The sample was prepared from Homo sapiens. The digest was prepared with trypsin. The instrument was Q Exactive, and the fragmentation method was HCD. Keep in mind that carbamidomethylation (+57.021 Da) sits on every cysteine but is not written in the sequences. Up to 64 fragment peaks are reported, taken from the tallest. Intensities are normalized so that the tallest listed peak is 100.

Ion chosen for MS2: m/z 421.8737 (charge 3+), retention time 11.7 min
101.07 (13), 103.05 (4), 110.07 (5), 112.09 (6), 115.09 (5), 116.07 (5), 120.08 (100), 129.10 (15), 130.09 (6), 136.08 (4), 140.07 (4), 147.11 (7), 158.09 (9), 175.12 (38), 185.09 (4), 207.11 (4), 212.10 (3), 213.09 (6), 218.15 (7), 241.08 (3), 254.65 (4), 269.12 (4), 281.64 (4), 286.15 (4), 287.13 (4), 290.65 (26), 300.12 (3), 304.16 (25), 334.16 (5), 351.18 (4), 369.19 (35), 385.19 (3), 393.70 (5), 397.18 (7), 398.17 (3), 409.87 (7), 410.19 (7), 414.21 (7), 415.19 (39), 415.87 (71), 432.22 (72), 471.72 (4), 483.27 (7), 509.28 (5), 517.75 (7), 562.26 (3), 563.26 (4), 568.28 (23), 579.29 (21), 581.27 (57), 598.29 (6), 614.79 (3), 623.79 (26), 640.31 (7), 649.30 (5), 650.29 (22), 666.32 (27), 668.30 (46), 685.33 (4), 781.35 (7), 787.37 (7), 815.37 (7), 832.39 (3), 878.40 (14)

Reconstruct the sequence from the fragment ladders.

Precursor (3+) at m/z 421.8737: neutral mass 1262.599 Da.

y ladder from the C-terminus, baseline water + proton = 19.018:
y1 175.12: +156.10 = R
y2 304.16: +129.04 = E
y3 432.22: +128.06 = Q
y4 579.29: +147.07 = F
y5 666.32: +87.03 = S
y6 781.35: +115.03 = D
y7 878.40: +97.05 = P
Difference between MH+ and the last y ion: 385.21 = a gap that this step does not resolve

The b series goes from the N-terminus, and its starting value is a proton (1.007):
b? 483.27: +482.26 = a gap that this step does not resolve
b? 598.29: +115.02 = D
b? 685.33: +87.04 = S
b? 832.39: +147.06 = F
Beyond the last b ion, up to the whole peptide (MH+, less water): 413.21 = a gap that this step does not resolve

From these steps alone: [385.21]PDSFQER.

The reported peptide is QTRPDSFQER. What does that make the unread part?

385.21 = QTR (calculated 385.207)
The whole peptide comes to 1262.600 Da, against 1262.599 measured.

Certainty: secure
Assigned peaks:
| m/z | ion |
|---|---|
| 120.08 | F immonium |
| 432.22 | y3 |
| 415.87 | p-H2O+++ |
| 581.27 | b5-NH3 |
| 668.30 | b6-NH3 |
| 415.19 | y3-NH3 |
| 175.12 | y1 |
| 369.19 | b3-NH3 |
| 666.32 | y5 |
| 290.65 | b5-H2O++ |
| 304.16 | y2 |
| 568.28 | y9++ |
| 579.29 | y4 |
| 878.40 | y7 |
| 101.07 | a1 |
| 158.09 | y1-NH3 |
| 414.21 | y3-H2O |
| 815.37 | b7-NH3 |
| 483.27 | b4 |
| 517.75 | y8++ |
| 781.35 | y6 |
| 213.09 | b2-NH3 |
| 598.29 | b5 |
| 112.09 | R-NH3 immonium |
| 334.16 | b6-H2O++ |
| 685.33 | b6 |
| 286.15 | y2-H2O |
| 471.72 | b8-H2O++ |
| 287.13 | y2-NH3 |
| 300.12 | int(PDS) |
| 212.10 | b2-H2O |
| 832.39 | b7 |
| 562.26 | y4-NH3 |